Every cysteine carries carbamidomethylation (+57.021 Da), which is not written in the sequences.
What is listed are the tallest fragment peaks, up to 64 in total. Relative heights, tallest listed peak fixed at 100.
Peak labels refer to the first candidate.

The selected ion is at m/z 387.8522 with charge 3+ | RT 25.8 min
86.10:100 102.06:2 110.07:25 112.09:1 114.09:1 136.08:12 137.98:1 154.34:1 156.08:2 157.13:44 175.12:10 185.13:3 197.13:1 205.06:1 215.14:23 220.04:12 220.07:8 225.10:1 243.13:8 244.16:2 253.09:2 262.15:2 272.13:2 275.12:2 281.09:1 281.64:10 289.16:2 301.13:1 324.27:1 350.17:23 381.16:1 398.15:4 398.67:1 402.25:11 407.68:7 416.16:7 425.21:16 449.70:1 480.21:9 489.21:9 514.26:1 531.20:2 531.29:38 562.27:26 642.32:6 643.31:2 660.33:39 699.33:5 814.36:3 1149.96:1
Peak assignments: imm L/I at 86.10, imm H at 110.07, imm R-NH3 at 112.09, imm Y at 136.08, a2 at 157.13, y1 at 175.12, b2 at 185.13, internal DH-CO at 225.10, internal DH at 253.09, y2 at 262.15, internal HH at 275.12, y4 2+ at 281.64, internal HY at 301.13, y5 2+ at 350.17, y6-H2O 2+ at 398.67, y6 2+ at 407.68, internal YDH at 416.16, y3 at 425.21, y7-H2O 2+ at 480.21, y7 2+ at 489.21, y4 at 562.27, y5 at 699.33, y6 at 814.36
Possible sequences:
1. AIYDHHYSR, probability 99%
Mods: none | Elemental formula: C52H72N16O15 | Precursor mass error: -1.3 ppm | Share of listed intensity explained: 65% | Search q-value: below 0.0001 | Protein match: Mf5 protein (Mf, Q9VFC7) | Measured neutral mass: 1160.535 Da | Stretches of unproven order: A1-I2

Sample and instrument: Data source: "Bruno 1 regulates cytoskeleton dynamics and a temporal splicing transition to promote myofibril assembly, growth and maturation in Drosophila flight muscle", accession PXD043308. Organism: Drosophila melanogaster. Recorded for this sample: material: flight muscle. The digesting enzyme was trypsin. Spectra were recorded on Q Exactive HF using HCD fragmentation.